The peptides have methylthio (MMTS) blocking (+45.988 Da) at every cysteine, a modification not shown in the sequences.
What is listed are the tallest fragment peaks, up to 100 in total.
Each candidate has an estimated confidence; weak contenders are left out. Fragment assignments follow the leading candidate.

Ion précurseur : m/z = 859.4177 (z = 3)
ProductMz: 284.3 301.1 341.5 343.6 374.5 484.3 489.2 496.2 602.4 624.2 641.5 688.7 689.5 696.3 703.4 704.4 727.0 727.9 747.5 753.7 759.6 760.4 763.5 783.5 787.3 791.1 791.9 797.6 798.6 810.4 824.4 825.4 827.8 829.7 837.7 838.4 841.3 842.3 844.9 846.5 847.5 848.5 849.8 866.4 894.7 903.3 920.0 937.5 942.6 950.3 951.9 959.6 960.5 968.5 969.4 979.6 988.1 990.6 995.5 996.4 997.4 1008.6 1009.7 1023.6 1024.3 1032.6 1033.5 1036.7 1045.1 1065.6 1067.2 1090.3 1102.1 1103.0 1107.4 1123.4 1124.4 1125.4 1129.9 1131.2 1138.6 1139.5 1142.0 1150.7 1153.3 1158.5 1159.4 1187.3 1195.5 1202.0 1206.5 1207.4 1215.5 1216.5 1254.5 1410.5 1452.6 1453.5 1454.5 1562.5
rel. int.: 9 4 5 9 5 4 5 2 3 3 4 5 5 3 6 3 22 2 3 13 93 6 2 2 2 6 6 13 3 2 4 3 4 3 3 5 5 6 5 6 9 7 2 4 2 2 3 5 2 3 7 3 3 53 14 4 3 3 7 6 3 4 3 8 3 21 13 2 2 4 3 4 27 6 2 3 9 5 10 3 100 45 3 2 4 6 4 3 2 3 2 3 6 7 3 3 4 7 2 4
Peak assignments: 489.2 y4, 703.4 y6, 866.4 y7, 995.5 y8, 1123.4 y9, 1254.5 y10, 1452.6 y12, 920.0 y15^2, 968.5 y16^2, 1032.6 y17^2, 1138.6 y19^2, 759.6 y19^3, 1195.5 y20^2, 797.6 y20^3, 301.1 b2, 1124.4 b9, 1453.5 b12, 1102.1 b18^2, 1158.5 b19^2, 1215.5 b20^2, 624.2 b5-NH3, 1107.4 b9-NH3, 753.7 y19-H2O^3 or y19-NH3^3, 1129.9 y19-NH3^2 or y19-H2O^2, 704.4 y6 13C, 1125.4 b9 13C, 1454.5 b12 13C
Peptide: WNPDKPEEKPTMQEYTIDLNK, 0.99
Chemical formula: C114H174N28O38S
Theoretical neutral mass: 2575.2265 Da
Precursor mass error: +1.9 ppm
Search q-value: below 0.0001
Precursor neutral mass: 2575.231 Da
Order not fixed by the main ion series: P3-D4, E7-K9, P10-T11, T16-I17

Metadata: The sample was sourced from Bemisia tabaci. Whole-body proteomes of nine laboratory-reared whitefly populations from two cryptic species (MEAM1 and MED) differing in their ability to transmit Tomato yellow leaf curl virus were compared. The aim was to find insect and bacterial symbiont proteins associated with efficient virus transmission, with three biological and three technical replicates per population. Sample conditions: material: whole adult insects; medium: cotton seedlings. For digestion, trypsin was used. Instrument | LTQ Orbitrap Velos. Fragment tolerance: 0.5 m/z.